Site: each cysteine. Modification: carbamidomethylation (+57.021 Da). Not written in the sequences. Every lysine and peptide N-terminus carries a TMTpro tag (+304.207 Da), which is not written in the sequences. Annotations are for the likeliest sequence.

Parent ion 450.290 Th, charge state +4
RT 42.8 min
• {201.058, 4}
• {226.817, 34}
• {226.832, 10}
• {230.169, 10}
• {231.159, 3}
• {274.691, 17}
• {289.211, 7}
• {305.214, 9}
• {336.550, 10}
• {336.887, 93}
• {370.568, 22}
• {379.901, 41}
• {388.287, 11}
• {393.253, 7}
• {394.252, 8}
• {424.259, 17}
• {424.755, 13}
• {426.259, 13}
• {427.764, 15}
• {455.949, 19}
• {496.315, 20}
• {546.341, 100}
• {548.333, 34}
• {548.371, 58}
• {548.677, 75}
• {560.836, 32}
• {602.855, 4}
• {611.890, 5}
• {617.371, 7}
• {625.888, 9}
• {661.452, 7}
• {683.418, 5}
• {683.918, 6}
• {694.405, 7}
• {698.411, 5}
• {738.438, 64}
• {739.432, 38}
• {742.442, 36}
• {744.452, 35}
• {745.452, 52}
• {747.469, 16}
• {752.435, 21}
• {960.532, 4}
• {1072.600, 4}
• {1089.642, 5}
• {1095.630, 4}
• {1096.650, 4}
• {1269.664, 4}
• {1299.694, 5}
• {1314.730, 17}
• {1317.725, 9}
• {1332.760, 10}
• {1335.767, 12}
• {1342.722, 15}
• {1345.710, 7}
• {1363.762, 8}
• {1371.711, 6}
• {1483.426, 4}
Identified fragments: 231.159 (b1(2+)), 274.691 (y2(2+)), 305.214 (intact tag), 336.887 (b3(3+)), 379.901 (b4(3+)), 496.315 (b3-17(2+)), 548.371 (y2), 560.836 (b4-17(2+)), 617.371 (b5-17(2+)), 625.888 (b5(2+)), 661.452 (y3)
Suggested sequence: RKDELPK
Certainty: medium, 80%
Also possible: something unlisted - very low, 20%
Precursor neutral mass: 1797.131 Da

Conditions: Enzymatic digestion was performed using trypsin. MS/MS acquired on Orbitrap Fusion Lumos.